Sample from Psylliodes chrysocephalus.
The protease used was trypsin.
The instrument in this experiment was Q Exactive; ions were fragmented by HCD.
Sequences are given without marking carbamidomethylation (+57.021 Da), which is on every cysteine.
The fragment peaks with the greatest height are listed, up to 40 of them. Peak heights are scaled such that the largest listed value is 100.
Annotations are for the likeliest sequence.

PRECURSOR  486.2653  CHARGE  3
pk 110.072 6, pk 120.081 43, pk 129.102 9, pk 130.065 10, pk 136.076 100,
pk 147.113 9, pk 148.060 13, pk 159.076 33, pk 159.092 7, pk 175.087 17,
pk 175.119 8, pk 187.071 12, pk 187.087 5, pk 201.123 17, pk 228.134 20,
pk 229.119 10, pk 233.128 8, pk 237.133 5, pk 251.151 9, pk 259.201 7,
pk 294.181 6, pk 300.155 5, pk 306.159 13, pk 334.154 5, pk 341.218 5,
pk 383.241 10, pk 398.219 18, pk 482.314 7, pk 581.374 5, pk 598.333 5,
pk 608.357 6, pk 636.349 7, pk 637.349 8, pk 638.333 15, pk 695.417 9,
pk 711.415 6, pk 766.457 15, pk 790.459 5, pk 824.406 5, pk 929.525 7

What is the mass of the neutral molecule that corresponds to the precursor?
Applying (m/z − 1.00728) × 3 yields 1455.774 Da.

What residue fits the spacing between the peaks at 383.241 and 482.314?
Here the gap is 99.073, a match for valine (V) with its residue mass of 99.068.

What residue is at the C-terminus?
Residue: lysine (K).

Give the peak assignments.
y1 +K at 147.113; y3 +HV at 383.241; y4 +V at 482.314; y5 +V at 581.374; y6 +N at 695.417; y7 +A at 766.457; y8 +Y at 929.525; b2 +N(deam)A at 187.071; b3 +L at 300.155; y1-H2O at 129.102; a2 at 159.076; internal-LD-CO at 201.123; internal-LD at 229.119; internal-VH at 237.133; imm H at 110.072; imm Y at 136.076

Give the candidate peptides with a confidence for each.
N(deam)ALDLYANVVHVK (high)